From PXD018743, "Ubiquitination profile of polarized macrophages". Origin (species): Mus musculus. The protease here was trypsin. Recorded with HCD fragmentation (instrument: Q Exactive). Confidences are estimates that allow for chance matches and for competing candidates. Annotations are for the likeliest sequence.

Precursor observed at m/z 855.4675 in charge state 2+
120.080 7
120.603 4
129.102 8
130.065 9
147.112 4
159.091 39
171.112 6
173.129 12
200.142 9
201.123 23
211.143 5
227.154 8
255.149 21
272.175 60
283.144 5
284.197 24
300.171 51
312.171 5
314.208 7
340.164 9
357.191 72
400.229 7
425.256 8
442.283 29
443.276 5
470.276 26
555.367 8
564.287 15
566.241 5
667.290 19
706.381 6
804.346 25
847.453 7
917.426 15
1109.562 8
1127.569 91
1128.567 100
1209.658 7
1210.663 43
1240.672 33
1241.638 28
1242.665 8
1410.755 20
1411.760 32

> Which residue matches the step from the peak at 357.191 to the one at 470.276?
The gap amounts to 113.085; the matching residue is leucine or isoleucine (L/I) at residue mass 113.084.

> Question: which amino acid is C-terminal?
It is lysine (K).

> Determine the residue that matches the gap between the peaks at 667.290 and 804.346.
The gap equals 137.056 and corresponds to histidine (H), which has a residue mass of 137.059.

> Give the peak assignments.
1128.57: y9+i, 1127.57: y9, 357.19: b3, 272.18: a2, 300.17: b2, 159.09: immonium W, 1411.76: y12+i, 442.28: a4, 470.28: b4, 804.35: y6, 284.20: internal-LGI, 1410.76: y12, 667.29: y5, 917.43: y7, 564.29: y9^2, 129.10: y1-H2O, 1109.56: y9-H2O, 171.11: internal-LG, 566.24: y4, 211.14: internal-LP, 147.11: y1

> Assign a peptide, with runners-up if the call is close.
1. WLGILPLLHTC(cam)MQK [very strong]

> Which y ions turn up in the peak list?
y1, y4, y5, y6, y7, y9 and y12.

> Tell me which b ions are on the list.
b2, b3 and b4.